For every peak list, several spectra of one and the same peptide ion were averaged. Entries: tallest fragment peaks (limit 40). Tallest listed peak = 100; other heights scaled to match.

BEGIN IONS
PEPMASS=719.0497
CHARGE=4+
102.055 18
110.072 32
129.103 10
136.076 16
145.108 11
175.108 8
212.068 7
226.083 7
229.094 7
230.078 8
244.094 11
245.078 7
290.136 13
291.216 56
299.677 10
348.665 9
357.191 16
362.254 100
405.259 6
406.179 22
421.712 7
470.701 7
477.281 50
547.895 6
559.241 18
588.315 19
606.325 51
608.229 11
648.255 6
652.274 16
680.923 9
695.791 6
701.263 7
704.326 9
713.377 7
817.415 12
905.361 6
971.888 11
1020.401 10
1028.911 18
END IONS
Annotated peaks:
291.22 → y1+
362.25 → y2+
477.28 → y3+
606.33 → y4+
348.67 → b4++
406.18 → b5++
470.70 → b6++
608.23 → b8++
701.26 → b10++
680.92 → b16+++
588.32 → y4-H2O+
299.68 → b4-H3PO4++
713.38 → b5-H3PO4+
357.19 → b5-H3PO4++
421.71 → b6-H3PO4++
559.24 → b8-H3PO4++
652.27 → b10-H3PO4++
695.79 → b11-H3PO4++
971.89 → b16-H3PO4++
1028.91 → b17-H3PO4++
226.08 → NE-H2O internal
230.08 → DN internal
244.09 → NE internal
245.08 → DE internal
102.06 → imm(E)
110.07 → imm(H)
145.11 → cleaved tag
Proposed peptide: [iTRAQ4plex]-IRS[Phospho]DDEC[Carbamidomethyl]DADSHNEGDNIEDAK[iTRAQ4plex]
Confidence: secure, 99%
Next best: none
Modified residues: an iTRAQ 4-plex tag on the N-terminus, phosphorylation on S3, carbamidomethylation on C7 and an iTRAQ 4-plex tag on K22 | Elemental formula: C104[13C]6H174N33[15N]2O51PS | Monoisotopic mass: 2872.1698 Da | Intensity explained: 82%

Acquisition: Species: Plasmodium falciparum. Fragmentation type: HCD.